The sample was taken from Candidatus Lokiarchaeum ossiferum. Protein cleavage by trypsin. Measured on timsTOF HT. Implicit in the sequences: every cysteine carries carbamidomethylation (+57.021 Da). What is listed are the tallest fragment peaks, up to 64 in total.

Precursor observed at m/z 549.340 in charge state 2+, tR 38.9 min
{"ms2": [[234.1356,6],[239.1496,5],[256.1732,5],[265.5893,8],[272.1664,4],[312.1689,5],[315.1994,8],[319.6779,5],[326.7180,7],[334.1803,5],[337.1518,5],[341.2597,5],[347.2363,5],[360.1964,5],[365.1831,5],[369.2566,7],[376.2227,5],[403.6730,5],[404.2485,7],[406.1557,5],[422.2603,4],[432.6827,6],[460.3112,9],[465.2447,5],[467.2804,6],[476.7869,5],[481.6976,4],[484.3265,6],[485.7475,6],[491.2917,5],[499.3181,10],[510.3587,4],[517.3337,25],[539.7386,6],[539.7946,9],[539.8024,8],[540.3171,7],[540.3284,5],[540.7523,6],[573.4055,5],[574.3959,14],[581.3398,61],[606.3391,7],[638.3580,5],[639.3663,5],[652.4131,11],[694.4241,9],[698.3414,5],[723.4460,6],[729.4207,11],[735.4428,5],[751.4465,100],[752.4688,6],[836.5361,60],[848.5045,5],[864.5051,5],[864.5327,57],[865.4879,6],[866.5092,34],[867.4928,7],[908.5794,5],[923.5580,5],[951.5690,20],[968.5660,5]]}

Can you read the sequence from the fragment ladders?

With a charge of 2+, the precursor at m/z 549.340 amounts to 1096.665 Da as a neutral molecule.

y ladder from the C-terminus, baseline water + proton = 19.018:
y ion 404.2485: +385.2307 = a stretch that the mass alone does not identify
y ion 517.3337: +113.0852 = L/I
y ion 729.4207: +212.0870 = a gap that may be D + P (this step gives no order)
Taking the last y ion from MH+ leaves 368.25 = a stretch that the mass alone does not identify

Starting from a proton (1.007), the b series reads from the N-terminus:
b2 256.1732: +255.1659 = a gap that may be R + V (this step gives no order)
b3 369.2566: +113.0834 = L/I
b5 581.3398: +212.0832 = a gap that may be D + P (this step gives no order)
b6 694.4241: +113.0843 = L/I
b7 751.4465: +57.0224 = G
b8 864.5327: +113.0862 = L/I
b9 951.5690: +87.0363 = S
End of the b ladder to MH+ - H2O: 128.09 = K

That gives [255.1659]L[212.0832]LGLSK; these steps do not settle the rest. Leu and Ile weigh the same, so both are written L.

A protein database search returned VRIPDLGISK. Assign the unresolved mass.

The gap of 255.1659 is VR, calculated 255.170.
The gap of 212.0832 is PD, calculated 212.080.
The whole peptide comes to 1096.660 Da, against 1096.665 measured.

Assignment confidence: 99%
Explained peaks:
| m/z | ion |
|---|---|
| 404.2485 | y4 |
| 517.3337 | y5 |
| 729.4207 | y7 |
| 256.1732 | b2 |
| 369.2566 | b3 |
| 581.3398 | b5 |
| 694.4241 | b6 |
| 751.4465 | b7 |
| 376.2227 | b7++ |
| 864.5327 | b8 |
| 951.5690 | b9 |
| 499.3181 | y5-H2O |
| 491.2917 | y9-NH3++ |
| 239.1496 | b2-NH3 |
| 467.2804 | b9-H2O++ |
| 341.2597 | a3 |
| 723.4460 | a7 |
| 836.5361 | a8 |
| 540.3284 | p-H2O++ |